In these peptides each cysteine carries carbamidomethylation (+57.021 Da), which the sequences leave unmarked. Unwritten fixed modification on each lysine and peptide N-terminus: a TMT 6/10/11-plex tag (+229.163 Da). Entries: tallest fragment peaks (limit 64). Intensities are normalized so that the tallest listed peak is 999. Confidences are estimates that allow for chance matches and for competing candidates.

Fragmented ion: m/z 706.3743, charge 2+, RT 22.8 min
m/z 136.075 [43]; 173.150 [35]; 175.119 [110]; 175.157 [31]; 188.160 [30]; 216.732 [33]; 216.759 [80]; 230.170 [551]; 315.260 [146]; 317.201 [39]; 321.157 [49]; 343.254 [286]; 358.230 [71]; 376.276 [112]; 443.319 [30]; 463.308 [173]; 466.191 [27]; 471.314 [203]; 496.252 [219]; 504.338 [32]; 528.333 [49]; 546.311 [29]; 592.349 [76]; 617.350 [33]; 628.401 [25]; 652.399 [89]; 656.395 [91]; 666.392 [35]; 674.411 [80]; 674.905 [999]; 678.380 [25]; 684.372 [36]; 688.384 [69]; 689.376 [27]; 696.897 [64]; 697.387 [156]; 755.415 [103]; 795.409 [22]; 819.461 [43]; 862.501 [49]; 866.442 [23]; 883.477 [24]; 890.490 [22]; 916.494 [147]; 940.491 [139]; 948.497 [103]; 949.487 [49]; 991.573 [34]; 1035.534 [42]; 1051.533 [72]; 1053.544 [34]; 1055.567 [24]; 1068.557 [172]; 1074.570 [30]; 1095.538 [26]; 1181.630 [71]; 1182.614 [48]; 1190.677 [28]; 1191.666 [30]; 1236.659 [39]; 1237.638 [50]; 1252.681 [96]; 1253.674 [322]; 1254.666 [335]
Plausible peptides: {"STQAALDSAYR": "highly likely"}
Formula: C57[13C]4H99N16[15N]O21; Calculated mass: 1410.7306 Da; Intensity explained: 23%; Bonds covered: 7 of 10; Taxon: Rattus norvegicus
Fragment annotation: imm(Y) = 136.075, y(1) = 175.119, tag ion = 230.170, b(1) = 317.201, y(2)-NH3 = 321.157, y(4) = 496.252, b(3) = 546.311, b(4) = 617.350, b(5) = 688.384, y(7) = 795.409, y(8) = 866.442, b(7) = 916.494, b(9) = 1074.570, y(10) = 1095.538, b(10) = 1237.638

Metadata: Sample from Rattus norvegicus. Sample details: material: adenohypophysis; multiplexed conditions: negative control and GnRH (gonadorelin) treated. Proteins were subjected to digestion with trypsin. Spectra were acquired by HCD fragmentation; the instrument was Q Exactive HF.